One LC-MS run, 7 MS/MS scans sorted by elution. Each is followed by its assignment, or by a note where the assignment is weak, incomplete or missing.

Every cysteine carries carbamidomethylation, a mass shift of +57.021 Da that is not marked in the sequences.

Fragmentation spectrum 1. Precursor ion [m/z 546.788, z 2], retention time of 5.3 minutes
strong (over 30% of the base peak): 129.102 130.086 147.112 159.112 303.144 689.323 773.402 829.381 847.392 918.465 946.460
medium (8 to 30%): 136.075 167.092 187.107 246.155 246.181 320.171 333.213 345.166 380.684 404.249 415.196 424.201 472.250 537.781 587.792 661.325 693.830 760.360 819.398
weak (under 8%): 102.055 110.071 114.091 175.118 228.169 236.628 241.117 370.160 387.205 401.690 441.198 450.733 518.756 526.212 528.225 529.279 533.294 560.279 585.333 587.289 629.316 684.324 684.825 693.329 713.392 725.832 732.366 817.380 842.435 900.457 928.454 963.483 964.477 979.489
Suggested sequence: none found
Neutral mass: 1091.561 Da

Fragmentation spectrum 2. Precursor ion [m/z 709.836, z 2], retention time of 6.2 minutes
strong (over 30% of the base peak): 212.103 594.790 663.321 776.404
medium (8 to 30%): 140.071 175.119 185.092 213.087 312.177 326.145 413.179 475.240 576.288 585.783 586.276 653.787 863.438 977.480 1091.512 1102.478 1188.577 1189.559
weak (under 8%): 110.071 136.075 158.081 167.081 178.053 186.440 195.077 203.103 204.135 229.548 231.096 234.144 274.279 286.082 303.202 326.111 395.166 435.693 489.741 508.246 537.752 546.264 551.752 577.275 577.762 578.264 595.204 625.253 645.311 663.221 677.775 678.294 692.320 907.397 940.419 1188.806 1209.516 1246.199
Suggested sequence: ETPNNSISTYHR, very strong
Formula: C59H91N19O22
Cleavages seen: 11 of 11
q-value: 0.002
Neutral mass: 1417.657 Da
Ion assignments: 110.071 immonium H, 136.075 immonium Y, 175.119 y1, 203.103 a2, 212.103 PN internal, 213.087 b2-H2O, 231.096 b2, 312.177 y2, 326.145 PNN internal, 413.179 PNNS internal, 475.240 y3, 537.752 y9-NH3^2+, 546.264 y9^2+, 576.288 y4, 585.783 y10-H2O^2+, 586.276 y10-NH3^2+, 594.790 y10^2+, 625.253 b6-H2O, 645.311 y11^2+, 663.321 y5, 776.404 y6, 863.438 y7, 977.480 y8, 1091.512 y9, 1188.577 y10

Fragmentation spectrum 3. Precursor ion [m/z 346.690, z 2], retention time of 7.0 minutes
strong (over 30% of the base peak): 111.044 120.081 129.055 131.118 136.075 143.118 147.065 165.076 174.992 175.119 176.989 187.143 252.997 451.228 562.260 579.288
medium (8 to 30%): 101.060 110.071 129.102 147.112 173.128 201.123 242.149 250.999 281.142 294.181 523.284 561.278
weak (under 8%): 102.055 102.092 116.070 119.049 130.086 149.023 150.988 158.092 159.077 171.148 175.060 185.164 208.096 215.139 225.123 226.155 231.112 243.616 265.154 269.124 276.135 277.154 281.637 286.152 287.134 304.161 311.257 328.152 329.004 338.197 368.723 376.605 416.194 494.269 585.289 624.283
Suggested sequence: no peptide assigned
Neutral mass: 691.365 Da

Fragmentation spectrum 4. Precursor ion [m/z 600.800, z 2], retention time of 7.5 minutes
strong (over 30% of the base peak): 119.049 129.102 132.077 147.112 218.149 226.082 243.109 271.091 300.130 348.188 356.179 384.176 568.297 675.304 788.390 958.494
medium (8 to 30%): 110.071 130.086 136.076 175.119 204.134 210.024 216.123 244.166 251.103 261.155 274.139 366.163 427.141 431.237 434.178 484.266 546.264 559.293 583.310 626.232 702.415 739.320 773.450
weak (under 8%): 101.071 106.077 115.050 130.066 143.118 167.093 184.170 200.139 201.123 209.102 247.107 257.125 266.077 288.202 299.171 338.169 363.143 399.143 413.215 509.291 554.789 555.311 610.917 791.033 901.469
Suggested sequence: NQGILEDQQR, very strong
Formula: C48H81N17O19
Cleavages seen: 7 of 9
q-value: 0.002
Neutral mass: 1199.585 Da
Ion assignments: 101.071 immonium Q, 175.119 y1, 226.082 b2-NH3, 243.109 b2, 299.171 QGI internal, 300.130 b3, 413.215 b4, 431.237 y3, 546.264 y4, 675.304 y5, 788.390 y6, 901.469 y7, 958.494 y8

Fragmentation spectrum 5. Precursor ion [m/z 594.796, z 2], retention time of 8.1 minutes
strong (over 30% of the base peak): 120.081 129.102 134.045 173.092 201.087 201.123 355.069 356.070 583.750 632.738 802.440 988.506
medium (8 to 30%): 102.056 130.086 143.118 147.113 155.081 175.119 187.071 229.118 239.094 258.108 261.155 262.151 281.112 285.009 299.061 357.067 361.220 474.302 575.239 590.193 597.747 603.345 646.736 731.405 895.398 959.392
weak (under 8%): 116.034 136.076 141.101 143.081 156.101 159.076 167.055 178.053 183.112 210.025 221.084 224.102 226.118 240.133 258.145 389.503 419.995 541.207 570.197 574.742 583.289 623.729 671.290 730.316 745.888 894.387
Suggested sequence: AEGEAQEIVSR, very strong
Formula: C48H81N15O20
Cleavages seen: 9 of 10
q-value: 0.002
Neutral mass: 1187.577 Da
Ion assignments: 102.056 immonium E, 173.092 a2, 175.119 y1, 201.087 b2, 258.108 b3, 262.151 y2, 361.220 y3, 474.302 y4, 603.345 y5, 731.405 y6, 802.440 y7, 988.506 y9

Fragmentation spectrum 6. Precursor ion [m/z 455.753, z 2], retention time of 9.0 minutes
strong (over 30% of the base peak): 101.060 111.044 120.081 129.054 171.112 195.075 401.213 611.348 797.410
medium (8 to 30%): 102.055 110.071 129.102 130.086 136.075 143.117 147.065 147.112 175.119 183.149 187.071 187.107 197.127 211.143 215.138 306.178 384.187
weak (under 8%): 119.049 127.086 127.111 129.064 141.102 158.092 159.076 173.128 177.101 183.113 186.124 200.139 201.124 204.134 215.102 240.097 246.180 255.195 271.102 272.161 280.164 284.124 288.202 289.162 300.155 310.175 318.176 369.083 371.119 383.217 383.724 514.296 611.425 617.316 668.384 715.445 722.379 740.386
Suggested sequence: LGEPLPER, strong
Formula: C40H67N11O13
Cleavages seen: 6 of 7
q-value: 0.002
Neutral mass: 909.491 Da
Ion assignments: 102.055 immonium E, 143.117 a2, 158.092 y1-NH3, 171.112 b2, 175.119 y1, 272.161 a3, 284.124 GEP internal, 300.155 b3, 306.178 y5^2+, 384.187 y3-NH3, 401.213 y3, 514.296 y4, 611.348 y5, 722.379 y6-H2O, 740.386 y6, 797.410 y7

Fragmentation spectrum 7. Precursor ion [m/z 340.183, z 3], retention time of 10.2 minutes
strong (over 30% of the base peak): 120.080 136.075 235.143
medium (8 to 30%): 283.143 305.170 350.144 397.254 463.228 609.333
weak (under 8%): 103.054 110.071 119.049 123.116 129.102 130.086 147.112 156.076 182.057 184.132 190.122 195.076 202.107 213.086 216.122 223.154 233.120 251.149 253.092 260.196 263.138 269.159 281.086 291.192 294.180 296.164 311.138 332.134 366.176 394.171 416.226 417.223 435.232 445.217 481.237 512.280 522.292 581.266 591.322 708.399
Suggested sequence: FYVPDHLK, very strong
Formula: C50H71N11O12
Cleavages seen: 6 of 7
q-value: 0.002
Neutral mass: 1017.527 Da
Ion assignments: 110.071 immonium H, 120.080 immonium F, 129.102 y1-H2O, 130.086 y1-NH3, 136.075 immonium Y, 147.112 y1, 213.086 PD internal, 223.154 HL-CO internal, 235.143 YV-CO internal, 251.149 HL internal, 253.092 DH internal, 260.196 y2, 263.138 YV internal, 283.143 a2, 296.164 y5-H2O^2+, 305.170 y5^2+, 311.138 b2, 350.144 PDH internal, 366.176 DHL internal, 397.254 y3, 463.228 PDHL internal, 512.280 y4, 591.322 y5-H2O, 609.333 y5, 708.399 y6

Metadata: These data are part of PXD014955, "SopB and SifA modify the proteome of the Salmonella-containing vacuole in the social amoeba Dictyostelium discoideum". The study covers Dictyostelium discoideum and Salmonella enterica subsp. enterica serovar Typhimurium str. 14028S. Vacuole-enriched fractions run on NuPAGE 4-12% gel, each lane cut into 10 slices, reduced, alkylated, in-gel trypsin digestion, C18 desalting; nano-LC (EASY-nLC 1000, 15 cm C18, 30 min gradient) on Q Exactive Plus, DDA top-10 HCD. Conditions of this sample: fraction: gel slice 7. Proteins were subjected to digestion with trypsin. Tandem mass spectra were obtained by HCD.